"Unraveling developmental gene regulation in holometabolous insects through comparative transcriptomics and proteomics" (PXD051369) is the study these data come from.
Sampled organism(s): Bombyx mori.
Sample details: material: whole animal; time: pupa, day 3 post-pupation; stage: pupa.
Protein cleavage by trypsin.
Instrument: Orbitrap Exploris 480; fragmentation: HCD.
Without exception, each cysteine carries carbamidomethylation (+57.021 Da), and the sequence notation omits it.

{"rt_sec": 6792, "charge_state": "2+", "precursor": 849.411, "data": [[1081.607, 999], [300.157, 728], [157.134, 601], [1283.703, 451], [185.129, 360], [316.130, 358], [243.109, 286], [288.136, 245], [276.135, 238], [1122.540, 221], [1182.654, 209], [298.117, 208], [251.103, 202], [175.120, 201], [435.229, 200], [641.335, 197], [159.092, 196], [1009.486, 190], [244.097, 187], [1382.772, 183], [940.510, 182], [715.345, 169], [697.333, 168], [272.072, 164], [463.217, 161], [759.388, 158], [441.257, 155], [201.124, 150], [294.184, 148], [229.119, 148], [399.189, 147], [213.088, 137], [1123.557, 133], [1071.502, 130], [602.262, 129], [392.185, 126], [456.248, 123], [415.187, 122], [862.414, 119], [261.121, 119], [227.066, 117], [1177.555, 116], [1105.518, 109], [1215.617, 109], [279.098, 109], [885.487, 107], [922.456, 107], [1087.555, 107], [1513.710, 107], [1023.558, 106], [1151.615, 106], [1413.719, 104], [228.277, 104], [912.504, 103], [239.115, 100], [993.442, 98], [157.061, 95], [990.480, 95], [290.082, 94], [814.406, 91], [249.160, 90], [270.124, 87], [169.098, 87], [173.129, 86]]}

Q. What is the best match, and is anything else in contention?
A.
1) ALDYIDFTHTLFQN (0.99)

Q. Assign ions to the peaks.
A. 261.12 -> y2, 759.39 -> y6, 1122.54 -> y9, 1513.71 -> y12, 185.13 -> b2, 300.16 -> b3, 463.22 -> b4, 1177.56 -> b10, 243.11 -> y2-H2O, 244.10 -> y2-NH3, 990.48 -> y8-NH3, 1105.52 -> y9-NH3, 157.13 -> a2, 435.23 -> a4, 392.19 -> int LDY

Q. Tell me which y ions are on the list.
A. y2, y6, y9 and y12.

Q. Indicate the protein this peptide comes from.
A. Spectrin alpha chain (A0A8R2C711), residues 2431 to 2444 (other genes whose proteins hold it: 4).